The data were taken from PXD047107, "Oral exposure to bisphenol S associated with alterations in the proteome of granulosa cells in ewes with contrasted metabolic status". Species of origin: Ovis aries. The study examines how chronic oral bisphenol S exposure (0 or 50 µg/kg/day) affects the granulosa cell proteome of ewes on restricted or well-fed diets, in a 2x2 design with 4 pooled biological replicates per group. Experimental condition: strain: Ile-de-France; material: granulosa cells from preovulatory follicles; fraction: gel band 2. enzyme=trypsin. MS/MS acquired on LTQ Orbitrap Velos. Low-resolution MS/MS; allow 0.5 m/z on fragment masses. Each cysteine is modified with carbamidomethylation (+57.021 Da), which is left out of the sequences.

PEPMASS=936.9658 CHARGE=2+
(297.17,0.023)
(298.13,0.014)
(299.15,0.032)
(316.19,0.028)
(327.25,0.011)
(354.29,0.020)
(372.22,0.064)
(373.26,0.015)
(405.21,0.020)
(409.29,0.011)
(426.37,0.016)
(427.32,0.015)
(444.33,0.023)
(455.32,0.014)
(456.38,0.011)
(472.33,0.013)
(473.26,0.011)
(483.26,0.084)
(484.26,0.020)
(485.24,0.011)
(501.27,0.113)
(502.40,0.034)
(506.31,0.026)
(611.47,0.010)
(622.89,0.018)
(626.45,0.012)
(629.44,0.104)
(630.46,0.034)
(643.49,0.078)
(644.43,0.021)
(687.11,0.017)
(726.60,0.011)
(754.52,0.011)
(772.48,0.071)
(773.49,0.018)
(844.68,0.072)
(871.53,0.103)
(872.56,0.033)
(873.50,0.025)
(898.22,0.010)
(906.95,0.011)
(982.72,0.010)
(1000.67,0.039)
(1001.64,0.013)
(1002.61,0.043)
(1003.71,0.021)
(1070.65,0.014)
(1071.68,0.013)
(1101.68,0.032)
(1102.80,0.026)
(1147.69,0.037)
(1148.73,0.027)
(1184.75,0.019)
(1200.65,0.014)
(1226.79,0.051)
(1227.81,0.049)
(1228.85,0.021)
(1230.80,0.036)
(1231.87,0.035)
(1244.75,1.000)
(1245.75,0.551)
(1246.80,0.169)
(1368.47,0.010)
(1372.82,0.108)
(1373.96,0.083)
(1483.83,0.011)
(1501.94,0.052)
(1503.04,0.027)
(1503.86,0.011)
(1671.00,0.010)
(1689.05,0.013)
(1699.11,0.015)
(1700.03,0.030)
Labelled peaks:
  506.31 y4+
  643.49 y5+ +H
  772.48 y6+ +E
  871.53 y7+ +V
  1000.67 y8+ +E
  1147.69 y9+ +F
  1244.75 y10+ +P
  1372.82 y11+ +K
  1501.94 y12+ +E
  844.68 y13++ +W
  372.22 b3+ +GKW
  629.44 b5+ +EK
  1002.61 b8+ +PFE
  1101.68 b9+ +V
  1230.80 b10+ +E
  1226.79 y10-H2O+
  483.26 b4-H2O+
  373.26 b3+ M+1
  630.46 b5+ M+1
  644.43 y5+ M+1
  773.49 y6+ M+1
  872.56 y7+ M+1
  1001.64 y8+ M+1
  1003.71 b8+ M+1
  1102.80 b9+ M+1
  1148.73 y9+ M+1
  1227.81 y10-H2O+ M+1
  1231.87 b10+ M+1
  1245.75 y10+ M+1
  1373.96 y11+ M+1
  1503.04 y12+ M+1
Candidates, best first:
1) GKWEKPFEVEHTTER [99%]
Calculated mass: 1871.9166 Da; Matched intensity: 76%; Cleavages seen: 10 of 14